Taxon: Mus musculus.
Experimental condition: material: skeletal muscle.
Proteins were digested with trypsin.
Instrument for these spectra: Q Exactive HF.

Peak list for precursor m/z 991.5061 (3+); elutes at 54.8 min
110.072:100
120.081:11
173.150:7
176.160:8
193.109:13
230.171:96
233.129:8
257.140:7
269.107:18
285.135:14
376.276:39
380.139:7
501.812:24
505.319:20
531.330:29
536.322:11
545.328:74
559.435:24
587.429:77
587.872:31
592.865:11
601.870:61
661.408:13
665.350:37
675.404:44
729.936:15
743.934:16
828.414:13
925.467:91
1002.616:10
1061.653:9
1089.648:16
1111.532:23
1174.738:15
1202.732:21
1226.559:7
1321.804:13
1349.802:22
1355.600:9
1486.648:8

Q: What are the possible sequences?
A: [+229.1629]-K[+229.1629]PFGNSLFHMEDGEPYC[+57.0215]EK[+229.1629]
How sure: high, 99%

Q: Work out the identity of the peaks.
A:
110.072: immonium H
120.081: immonium F
230.171: whole tag
257.140: int FH-CO
269.107: int HM
285.135: int FH
376.276: y1+
501.812: b5++
505.319: y2+
536.322: b6-H2O++
545.328: b6++
559.435: a1+
587.429: b1+
592.865: b7-H2O++
601.870: b7++
665.350: y3+
675.404: b8++
743.934: b9++
828.414: y4+
925.467: y5+
1002.616: b5+
1061.653: a6+
1089.648: b6+
1111.532: y7+
1174.738: a7+
1202.732: b7+
1226.559: y8+
1321.804: a8+
1349.802: b8+
1355.600: y9+
1486.648: y10+

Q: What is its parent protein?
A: LIM domain-binding protein 3 (Ldb3, Q9JKS4), residues 637 to 655.

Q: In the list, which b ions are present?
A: b1, b5, b6, b7, b8 and b9.

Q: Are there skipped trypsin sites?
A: No, none.

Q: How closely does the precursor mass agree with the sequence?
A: The deviation from the calculated m/z of 991.5012 is +5.0 ppm.